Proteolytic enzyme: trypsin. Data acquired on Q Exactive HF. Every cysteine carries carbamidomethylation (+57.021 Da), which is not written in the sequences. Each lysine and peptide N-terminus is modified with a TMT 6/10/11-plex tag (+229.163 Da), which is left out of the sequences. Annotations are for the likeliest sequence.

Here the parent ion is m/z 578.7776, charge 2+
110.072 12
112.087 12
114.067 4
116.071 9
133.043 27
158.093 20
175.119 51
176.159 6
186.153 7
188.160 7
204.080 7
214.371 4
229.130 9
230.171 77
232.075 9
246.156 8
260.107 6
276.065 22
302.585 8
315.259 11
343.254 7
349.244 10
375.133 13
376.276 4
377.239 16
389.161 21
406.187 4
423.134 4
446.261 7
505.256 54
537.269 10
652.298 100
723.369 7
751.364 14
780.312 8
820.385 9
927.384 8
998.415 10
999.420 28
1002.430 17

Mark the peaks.
y1 +R at 175.12 | y2 +A at 246.16 | y3 +C at 406.19 | y4 +V at 505.26 | y6 +CD at 780.31 | b1 +F at 377.24 | b2 +C at 537.27 | b3 +D at 652.30 | b4 +V at 751.36 | y1-NH3 at 158.09 | y2-NH3 at 229.13 | y3-NH3 at 389.16 | a1 at 349.24 | a4 at 723.37 | internal CA-CO at 204.08 | internal CA at 232.08 | internal VC at 260.11 | internal CD at 276.07 | internal CDV at 375.13 | R-NH3 immonium at 112.09 | C(cam) immonium at 133.04 | intact tag at 230.17

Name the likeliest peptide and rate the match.
FCDVCAR
Confidence in the match: 99%

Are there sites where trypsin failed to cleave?
There are none.

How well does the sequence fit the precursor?
The expected m/z is 578.7757, making the error +3.3 ppm.

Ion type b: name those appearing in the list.
b1, b2, b3 and b4.

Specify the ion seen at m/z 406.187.
m/z: 406.187 | Ion: y3 | Description: the last 3 residues (CAR), charge 1+